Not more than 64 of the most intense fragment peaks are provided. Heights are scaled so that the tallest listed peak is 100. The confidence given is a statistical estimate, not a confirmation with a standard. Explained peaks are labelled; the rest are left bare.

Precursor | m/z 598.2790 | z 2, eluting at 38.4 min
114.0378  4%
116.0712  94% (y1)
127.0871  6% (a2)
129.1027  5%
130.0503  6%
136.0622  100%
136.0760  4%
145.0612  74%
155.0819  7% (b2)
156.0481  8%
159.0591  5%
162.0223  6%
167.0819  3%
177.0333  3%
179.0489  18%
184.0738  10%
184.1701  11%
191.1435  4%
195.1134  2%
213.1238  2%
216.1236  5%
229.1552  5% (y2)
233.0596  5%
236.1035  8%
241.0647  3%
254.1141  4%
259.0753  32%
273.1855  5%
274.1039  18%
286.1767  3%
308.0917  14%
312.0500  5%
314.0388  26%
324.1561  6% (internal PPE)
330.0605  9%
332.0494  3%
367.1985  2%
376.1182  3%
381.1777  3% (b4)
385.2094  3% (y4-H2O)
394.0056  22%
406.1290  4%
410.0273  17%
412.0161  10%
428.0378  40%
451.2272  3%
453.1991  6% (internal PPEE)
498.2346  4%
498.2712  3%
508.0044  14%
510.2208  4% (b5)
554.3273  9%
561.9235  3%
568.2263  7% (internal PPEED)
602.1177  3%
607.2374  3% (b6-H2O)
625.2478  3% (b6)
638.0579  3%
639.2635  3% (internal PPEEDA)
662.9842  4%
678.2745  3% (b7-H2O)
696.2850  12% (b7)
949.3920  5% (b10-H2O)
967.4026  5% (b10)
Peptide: GPPEEDAPSSLP (high)
Mods: none
Elemental formula: C51H78N12O21
Monoisotopic mass: 1194.5404 Da
Precursor error: +2.5 ppm
Share of listed intensity explained: 24%
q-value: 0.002
From protein: Small ribosomal subunit protein mS40 (Mrps18b, Q99N84)
Measured neutral mass: 1194.543 Da

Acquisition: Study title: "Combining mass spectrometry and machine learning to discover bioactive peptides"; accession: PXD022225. The sample analysed here came from Mus musculus. Recorded for this sample: material: liver; strain: C57BL/KS; genotype: Lepr db/+; health: lean control; time: age 15 weeks. Keep in mind that nobody digested this sample with a protease before measuring it. Note that fragmentation was by HCD.